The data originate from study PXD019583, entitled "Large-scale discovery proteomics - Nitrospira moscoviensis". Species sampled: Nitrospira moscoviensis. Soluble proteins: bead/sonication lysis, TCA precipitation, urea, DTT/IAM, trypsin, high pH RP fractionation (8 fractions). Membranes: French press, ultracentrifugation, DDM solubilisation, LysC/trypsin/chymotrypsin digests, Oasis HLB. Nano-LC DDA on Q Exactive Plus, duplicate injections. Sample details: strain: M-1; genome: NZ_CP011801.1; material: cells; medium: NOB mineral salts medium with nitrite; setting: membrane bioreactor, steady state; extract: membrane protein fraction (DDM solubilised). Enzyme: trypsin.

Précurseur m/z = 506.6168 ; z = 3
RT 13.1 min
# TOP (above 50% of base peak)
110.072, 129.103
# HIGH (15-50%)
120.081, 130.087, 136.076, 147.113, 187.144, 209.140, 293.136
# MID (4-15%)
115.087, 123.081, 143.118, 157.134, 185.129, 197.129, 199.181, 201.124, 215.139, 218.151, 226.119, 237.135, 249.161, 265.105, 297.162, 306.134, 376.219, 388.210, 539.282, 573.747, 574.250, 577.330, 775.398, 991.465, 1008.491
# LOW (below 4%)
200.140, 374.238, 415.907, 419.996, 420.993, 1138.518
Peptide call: KTLIATDVHYSAAK - probable
Mods: none
Matched intensity: 58%
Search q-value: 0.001
From protein: DUF5666 domain-containing protein (NITMOv2_0572, A0A0K2G7S6)
Protein's organism: Nitrospira moscoviensis
Residues the ladder does not order: K1-A5, T6-D7, V8-H9, S11-A12
Labelled peaks: 147.113 is y1, 218.151 is y2, 376.219 is y4, 539.282 is y5, 775.398 is y7, 388.210 is y7++, 991.465 is y9, 129.103 is y1-H2O, 130.087 is y1-NH3, 200.140 is y2-H2O, 201.124 is y2-NH3, 110.072 is imm(H), 136.076 is imm(Y)